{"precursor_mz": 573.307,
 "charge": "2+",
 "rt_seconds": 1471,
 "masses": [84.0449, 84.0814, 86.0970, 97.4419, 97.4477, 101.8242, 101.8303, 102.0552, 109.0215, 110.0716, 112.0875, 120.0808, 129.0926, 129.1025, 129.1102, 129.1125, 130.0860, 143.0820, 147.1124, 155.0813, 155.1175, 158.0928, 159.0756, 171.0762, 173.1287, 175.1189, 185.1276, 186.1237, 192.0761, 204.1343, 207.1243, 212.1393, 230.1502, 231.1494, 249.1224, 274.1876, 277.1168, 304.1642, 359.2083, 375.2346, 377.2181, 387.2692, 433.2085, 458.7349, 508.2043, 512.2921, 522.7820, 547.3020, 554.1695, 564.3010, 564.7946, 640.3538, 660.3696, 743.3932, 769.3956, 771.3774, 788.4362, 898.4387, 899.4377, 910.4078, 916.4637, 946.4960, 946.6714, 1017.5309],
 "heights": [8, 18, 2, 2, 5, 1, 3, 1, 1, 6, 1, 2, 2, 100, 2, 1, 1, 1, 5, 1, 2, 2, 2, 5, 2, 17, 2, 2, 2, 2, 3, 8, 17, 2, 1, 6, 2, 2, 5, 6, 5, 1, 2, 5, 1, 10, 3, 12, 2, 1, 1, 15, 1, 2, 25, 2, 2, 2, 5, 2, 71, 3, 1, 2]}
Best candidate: TKFEQHTVR - 0.99
Mods: none | Molecular formula: C50H80N16O15 | Matched intensity: 57% | Bond coverage: 8 of 8 | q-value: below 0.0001 | Source protein: Mitofusin-2 (Mfn2, Q80U63) | Species: Mus musculus
Peak labels: 175.1189 y(1) +R, 274.1876 y(2) +V, 375.2346 y(3) +T, 512.2921 y(4) +H, 640.3538 y(5) +Q, 769.3956 y(6) +E, 916.4637 y(7) +F, 458.7349 y(7)²⁺, 522.7820 y(8)²⁺ +K, 230.1502 b(2) +TK, 377.2181 b(3) +F, 771.3774 b(6) +EQH, 158.0928 y(1)-NH3, 899.4377 y(7)-NH3, 212.1393 b(2)-H2O, 359.2083 b(3)-H2O, 564.3010 prec-H2O²⁺, 564.7946 prec-NH3²⁺, 249.1224 FE-CO internal, 277.1168 FE internal, 84.0449 imm. E-H2O, 84.0814 imm. K-NH3, 102.0552 imm. E, 110.0716 imm. H, 112.0875 imm. R-NH3, 120.0808 imm. F, 129.1125 imm. R

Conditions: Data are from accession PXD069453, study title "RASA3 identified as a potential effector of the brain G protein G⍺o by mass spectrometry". The sample under study is from Mus musculus. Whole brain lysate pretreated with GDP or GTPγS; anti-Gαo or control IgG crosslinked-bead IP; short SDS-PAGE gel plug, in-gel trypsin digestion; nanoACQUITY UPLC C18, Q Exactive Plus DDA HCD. For digestion, trypsin was used. Run on Q Exactive Plus, fragmented with HCD.